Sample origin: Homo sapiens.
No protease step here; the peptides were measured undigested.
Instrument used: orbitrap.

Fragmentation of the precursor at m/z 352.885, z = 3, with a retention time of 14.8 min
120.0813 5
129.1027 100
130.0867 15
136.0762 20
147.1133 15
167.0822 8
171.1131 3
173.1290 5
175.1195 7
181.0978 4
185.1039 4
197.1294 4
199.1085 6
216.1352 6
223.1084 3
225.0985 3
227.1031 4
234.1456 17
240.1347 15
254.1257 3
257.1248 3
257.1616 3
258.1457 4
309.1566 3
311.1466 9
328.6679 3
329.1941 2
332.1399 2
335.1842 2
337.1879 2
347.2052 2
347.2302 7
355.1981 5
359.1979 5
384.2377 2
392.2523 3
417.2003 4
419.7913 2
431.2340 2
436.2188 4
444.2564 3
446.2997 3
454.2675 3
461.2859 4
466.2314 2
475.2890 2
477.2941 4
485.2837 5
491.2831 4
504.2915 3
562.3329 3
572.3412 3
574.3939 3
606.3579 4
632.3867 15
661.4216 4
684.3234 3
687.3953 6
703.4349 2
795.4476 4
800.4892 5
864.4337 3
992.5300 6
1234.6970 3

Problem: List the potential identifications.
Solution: KQPEKVISK (confidence 0.99)

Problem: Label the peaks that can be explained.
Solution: 129.10 -> y1-H2O | 234.15 -> y2 | 130.09 -> y1-NH3 | 147.11 -> y1 | 240.13 -> b2-NH3 | 347.23 -> y3 | 216.14 -> y2-H2O | 355.20 -> int(PEK) | 800.49 -> y7 | 446.30 -> y4 | 257.16 -> b2 | 454.27 -> int(PEKV) | 574.39 -> y5 | 466.23 -> b4-NH3 | 337.19 -> b3-NH3 | 703.43 -> y6

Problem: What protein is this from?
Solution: Protein PRRC2C (PRRC2C, Q9Y520), residues 1136 to 1144.

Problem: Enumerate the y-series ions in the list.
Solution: y1, y2, y3, y4, y5, y6 and y7.

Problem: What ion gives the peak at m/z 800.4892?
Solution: m/z 800.4892 is labelled y7, which refers to the last 7 residues (PEKVISK), charge 1+.

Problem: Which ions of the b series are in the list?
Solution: b2.